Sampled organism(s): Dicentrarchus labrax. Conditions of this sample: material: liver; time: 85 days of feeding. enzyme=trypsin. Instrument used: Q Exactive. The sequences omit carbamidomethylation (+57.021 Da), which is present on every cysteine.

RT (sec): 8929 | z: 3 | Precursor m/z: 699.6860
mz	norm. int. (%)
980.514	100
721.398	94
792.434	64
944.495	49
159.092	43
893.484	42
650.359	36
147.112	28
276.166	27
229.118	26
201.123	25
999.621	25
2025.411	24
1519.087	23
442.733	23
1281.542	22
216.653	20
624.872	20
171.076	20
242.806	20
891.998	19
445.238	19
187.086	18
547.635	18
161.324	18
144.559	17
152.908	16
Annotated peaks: 980.514: y9 | 721.398: y6 | 792.434: y7 | 159.092: imm W | 893.484: y8 | 650.359: y5 | 276.166: y2 | 201.123: int(SI)
ID: VGSITDGMGWLSTAANFLTR
Match confidence: 90%
Next best: none
Precursor error: +0.0 ppm
Source protein: Armadillo repeat-containing protein 1 (ARMC1, E6ZIQ9)
Position in protein: 253-272
Organism: Dicentrarchus labrax
Precursor neutral mass: 2096.036 Da